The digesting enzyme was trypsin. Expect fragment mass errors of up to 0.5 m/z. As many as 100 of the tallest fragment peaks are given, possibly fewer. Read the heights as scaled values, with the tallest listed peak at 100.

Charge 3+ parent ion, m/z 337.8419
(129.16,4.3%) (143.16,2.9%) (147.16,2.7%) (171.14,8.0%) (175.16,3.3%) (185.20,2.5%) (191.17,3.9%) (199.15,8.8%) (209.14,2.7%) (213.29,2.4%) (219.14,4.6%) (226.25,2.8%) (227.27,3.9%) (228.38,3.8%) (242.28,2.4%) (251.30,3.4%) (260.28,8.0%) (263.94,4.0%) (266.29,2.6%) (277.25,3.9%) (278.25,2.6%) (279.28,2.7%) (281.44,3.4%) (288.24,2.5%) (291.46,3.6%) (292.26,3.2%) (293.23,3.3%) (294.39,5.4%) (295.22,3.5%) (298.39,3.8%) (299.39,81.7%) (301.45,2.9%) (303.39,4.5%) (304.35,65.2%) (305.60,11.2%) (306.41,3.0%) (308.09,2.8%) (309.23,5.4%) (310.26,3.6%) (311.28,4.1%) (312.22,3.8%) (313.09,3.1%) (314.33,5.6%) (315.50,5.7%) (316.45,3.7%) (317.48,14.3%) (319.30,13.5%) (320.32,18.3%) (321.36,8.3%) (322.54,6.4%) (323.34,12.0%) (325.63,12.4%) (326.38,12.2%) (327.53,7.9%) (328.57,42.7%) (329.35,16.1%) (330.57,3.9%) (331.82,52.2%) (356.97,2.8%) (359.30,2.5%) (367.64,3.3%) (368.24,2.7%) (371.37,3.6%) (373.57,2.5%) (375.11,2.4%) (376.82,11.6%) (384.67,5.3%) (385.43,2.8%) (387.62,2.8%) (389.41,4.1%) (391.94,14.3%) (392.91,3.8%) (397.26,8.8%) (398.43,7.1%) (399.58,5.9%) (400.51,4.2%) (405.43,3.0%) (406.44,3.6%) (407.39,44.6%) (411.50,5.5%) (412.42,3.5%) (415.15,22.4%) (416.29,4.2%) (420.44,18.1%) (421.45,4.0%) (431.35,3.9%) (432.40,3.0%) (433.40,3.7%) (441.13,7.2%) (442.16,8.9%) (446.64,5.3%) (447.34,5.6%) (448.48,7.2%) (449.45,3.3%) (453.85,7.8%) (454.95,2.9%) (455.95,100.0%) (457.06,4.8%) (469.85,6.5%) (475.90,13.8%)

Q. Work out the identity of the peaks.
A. {"y2 +LK": 260.28, "y5^2+ +AHE": 299.39, "y7^2+ +TD": 407.39, "y8^2+ +P": 455.95, "y8^3+": 304.35, "b2 +TP": 199.15, "b4 +TD": 415.15, "b7^2+ +AHE": 376.82, "prec-18^3+": 331.82, "b4 iso1": 416.29}

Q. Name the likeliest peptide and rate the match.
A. TPTDAHELK (confidence 0.99)

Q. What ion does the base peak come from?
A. mz=455.95; ion=y8^2+; description=the last 8 residues (PTDAHELK), charge 2+